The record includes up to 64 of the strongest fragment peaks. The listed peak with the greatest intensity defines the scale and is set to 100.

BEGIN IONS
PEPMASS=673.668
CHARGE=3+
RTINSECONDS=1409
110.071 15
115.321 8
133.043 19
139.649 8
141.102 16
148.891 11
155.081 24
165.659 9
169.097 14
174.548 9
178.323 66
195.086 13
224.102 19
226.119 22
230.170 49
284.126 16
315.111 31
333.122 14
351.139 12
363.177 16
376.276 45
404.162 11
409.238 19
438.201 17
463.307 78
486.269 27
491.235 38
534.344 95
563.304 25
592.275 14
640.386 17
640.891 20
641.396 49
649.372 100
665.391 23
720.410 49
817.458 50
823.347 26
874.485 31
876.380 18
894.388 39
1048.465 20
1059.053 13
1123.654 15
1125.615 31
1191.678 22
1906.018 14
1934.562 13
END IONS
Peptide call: ATC(+57.02)APQHGAPGPGPADASK(+229.16) (prob. 99%)
Bonds covered: 12 of 18
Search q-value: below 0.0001
From protein: Filamin-A (FLNA, P21333)
Organism: Homo sapiens
Order not fixed by the main ion series: A1-C3, P5-G8, P10-G11
Annotated peaks: imm H = 110.071; imm C(cam) = 133.043; int(AP-CO) = 141.102; b2-H2O = 155.081; int(AP) = 169.097; int(HG) = 195.086; int(PQ) = 226.119; tag ion = 230.170; int(PAD) = 284.126; b3-H2O = 315.111; b3 = 333.122; int(PQH) = 363.177; y1 = 376.276; b4 = 404.162; y6^2 = 409.238; int(PGPAD) = 438.201; y2 = 463.307; y8^2 = 486.269; int(PQHGA) = 491.235; y3 = 534.344; y10^2 = 563.304; y4 = 649.372; y5 = 720.410; y6 = 817.458; b8 = 823.347; y7 = 874.485; b9-H2O = 876.380; b9 = 894.388; b11 = 1048.465; y10 = 1125.615

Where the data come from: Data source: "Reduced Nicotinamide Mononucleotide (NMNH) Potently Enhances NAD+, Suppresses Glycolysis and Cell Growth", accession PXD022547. The sample originates from Homo sapiens. Proteins extracted in 8 M urea, reduced, alkylated, trypsin digested 14 h, TMT sixplex labelled, pooled, desalted, HPLC fractionated; nano-LC-MS/MS on Orbitrap Fusion Lumos in data-dependent acquisition. Sample conditions: material: cultured cells. enzyme=trypsin. Instrument and fragmentation method: Orbitrap Fusion Lumos, HCD.